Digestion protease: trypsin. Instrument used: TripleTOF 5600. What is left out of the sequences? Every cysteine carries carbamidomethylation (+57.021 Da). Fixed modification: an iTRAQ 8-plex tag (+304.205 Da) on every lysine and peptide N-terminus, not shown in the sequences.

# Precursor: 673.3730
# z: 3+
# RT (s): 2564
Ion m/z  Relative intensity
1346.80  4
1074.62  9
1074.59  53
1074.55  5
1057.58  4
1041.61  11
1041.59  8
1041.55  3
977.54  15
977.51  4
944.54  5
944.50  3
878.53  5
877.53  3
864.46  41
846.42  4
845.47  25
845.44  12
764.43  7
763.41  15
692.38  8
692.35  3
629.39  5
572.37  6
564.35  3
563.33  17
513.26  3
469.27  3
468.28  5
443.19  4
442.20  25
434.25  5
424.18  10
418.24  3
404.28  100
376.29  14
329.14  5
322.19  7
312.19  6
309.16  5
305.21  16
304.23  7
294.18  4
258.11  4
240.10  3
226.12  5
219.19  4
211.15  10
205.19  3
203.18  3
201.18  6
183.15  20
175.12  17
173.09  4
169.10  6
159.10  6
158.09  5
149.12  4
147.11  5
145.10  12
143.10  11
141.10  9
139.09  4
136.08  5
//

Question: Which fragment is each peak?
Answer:
158.09  y1-NH3
169.10  int PA
173.09  int TA
175.12  y1
183.15  int PL-CO
211.15  int PL
226.12  int PAG
240.10  int EQ-H2O
258.11  int EQ
305.21  whole tag
312.19  int PLT
322.19  y2
329.14  int AEQ
376.29  a1
404.28  b1
418.24  y3-NH3
442.20  int PAGTD
563.33  y4
572.37  b3
629.39  b4
692.38  y5
763.41  y6
845.47  b6
864.46  y7
944.54  b7
977.54  y8
1041.59  b8
1057.58  y9-NH3
1074.59  y9

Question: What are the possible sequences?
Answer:
1) VPAGTDVPLTAEQLFR (very high)

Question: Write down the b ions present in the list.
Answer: b1, b3, b4, b6, b7 and b8.

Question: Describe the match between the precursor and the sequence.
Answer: The m/z should be 673.3790 in theory, so the error is -8.9 ppm.

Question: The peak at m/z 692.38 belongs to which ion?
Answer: You are looking at y5 at m/z 692.38, which corresponds to the last 5 residues (EQLFR), charge 1+.

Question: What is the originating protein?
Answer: Mitochondrial ribosomal protein L41 (MRPL41, A0ABI8ANS6), residues 76 to 91.